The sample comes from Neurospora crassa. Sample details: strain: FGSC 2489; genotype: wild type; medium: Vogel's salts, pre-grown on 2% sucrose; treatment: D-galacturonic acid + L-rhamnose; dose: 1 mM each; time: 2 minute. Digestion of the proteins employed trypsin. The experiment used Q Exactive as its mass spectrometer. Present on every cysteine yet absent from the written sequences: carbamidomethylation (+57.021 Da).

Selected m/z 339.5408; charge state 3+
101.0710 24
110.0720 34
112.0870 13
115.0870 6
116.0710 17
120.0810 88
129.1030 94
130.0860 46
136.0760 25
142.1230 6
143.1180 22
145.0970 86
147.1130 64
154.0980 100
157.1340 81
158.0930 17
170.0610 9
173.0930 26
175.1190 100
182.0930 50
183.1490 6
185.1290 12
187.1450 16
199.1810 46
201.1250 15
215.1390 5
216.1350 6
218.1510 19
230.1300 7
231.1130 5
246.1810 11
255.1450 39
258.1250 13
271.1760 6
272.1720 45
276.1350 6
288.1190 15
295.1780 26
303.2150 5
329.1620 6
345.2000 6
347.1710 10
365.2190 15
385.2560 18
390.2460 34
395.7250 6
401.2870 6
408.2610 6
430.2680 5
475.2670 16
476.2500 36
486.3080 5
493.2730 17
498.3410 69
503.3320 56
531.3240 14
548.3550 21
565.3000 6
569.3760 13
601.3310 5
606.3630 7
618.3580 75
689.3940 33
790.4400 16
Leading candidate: LITADLSKR (99%)
Molecular formula: C44H81N13O14; Calculated monoisotopic mass: 1015.6026 Da; Error: -2.0 ppm; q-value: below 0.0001; Protein: cAMP-dependent protein kinase (pkac-1, Q3Y3Z2); Position in protein: 455-463; Observed mass: 1015.601 Da; Order taken from the database: none
Fragment annotation:
- y(1) +R, 175.1190
- y(2) +K, 303.2150
- y(3) +S, 390.2460
- y(4) +L, 503.3320
- y(5) +D, 618.3580
- y(6) +A, 689.3940
- y(6) 2+, 345.2000
- y(7) +T, 790.4400
- y(7) 2+, 395.7250
- y(1)-NH3, 158.0930
- y(4)-NH3, 486.3080
- y(5)-NH3, 601.3310
- a(2), 199.1810
- int. TAD, 288.1190
- Imm-R-NH3, 112.0870